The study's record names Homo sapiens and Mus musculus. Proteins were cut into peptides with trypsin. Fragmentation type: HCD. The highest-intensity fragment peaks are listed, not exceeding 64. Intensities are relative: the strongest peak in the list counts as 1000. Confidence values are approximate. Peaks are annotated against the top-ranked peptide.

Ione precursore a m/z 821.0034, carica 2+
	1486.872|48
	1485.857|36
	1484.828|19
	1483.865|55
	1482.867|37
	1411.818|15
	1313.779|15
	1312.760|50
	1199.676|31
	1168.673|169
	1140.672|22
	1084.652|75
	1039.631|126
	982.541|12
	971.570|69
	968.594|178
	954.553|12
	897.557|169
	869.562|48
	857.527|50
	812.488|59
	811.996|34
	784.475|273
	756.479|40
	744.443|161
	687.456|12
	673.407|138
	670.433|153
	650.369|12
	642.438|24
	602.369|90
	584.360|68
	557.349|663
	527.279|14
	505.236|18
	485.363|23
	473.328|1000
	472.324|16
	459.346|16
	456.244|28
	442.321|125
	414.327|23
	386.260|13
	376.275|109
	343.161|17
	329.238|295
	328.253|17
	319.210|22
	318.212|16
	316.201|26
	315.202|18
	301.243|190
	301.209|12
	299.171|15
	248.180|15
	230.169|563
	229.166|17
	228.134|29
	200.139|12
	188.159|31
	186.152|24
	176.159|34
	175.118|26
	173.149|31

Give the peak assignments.
int IN-CO 200.139; int IN 228.134; whole tag 230.169; int NLA 299.171; a1 301.243; b1 329.238; int DIN 343.161; y1 376.275; a2 414.327; b2 442.321; int LDIN 456.244; y2 473.328; b3 557.349; y3-H2O 584.360; y3 602.369; a4 642.438; b4 670.433; y4 673.407; y5 744.443; a5 756.479; b5 784.475; parent-H2O²⁺ 811.996; parent-NH3²⁺ 812.488; y6 857.527; a6 869.562; b6 897.557; b7 968.594; y7 971.570; b8 1039.631; y8 1084.652; a9 1140.672; b9 1168.673; y9 1199.676; y10 1312.760

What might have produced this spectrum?
(+229.16)-VLDINLAAEPK(+229.16)
Conf.: high

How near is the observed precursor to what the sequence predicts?
Against the calculated m/z of 821.0030, the error is +0.5 ppm.